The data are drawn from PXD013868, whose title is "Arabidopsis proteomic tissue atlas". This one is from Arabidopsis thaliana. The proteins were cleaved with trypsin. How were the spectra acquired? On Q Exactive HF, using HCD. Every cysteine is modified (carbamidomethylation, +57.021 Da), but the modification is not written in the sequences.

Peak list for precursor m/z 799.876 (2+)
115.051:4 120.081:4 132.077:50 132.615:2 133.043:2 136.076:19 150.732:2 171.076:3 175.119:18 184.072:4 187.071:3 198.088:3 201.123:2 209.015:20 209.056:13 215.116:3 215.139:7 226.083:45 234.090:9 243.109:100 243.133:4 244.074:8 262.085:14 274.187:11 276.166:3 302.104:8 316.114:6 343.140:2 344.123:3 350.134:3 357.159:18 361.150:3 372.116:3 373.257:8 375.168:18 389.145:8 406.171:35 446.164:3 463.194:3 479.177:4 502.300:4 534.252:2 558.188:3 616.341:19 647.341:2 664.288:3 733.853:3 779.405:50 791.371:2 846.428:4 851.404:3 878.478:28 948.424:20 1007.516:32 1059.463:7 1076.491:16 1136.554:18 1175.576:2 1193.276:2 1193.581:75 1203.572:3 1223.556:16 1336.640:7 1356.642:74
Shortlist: {"NQYGEEVYNEVVR": 0.99}
PTMs: none
Chemical formula: C69H103N19O25
Explained intensity: 66%
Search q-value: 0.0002
Stretches of unproven order: N1-Q2
Ion assignments: 175.119 y1 | 274.187 y2 | 373.257 y3 | 502.300 y4 | 616.341 y5 | 779.405 y6 | 878.478 y7 | 1007.516 y8 | 1136.554 y9 | 1193.581 y10 | 1356.642 y11 | 243.109 b2 | 406.171 b3 | 463.194 b4 | 1175.576 y10-18 | 733.853 y12-18^2 | 226.083 b2-17 | 389.145 b3-17 | 446.164 b4-17 | 215.116 a2 | 791.371 parent-17^2 | 187.071 internal GE | 316.114 internal GEE | 350.134 internal YGE | 479.177 internal YGEE | 136.076 imm Y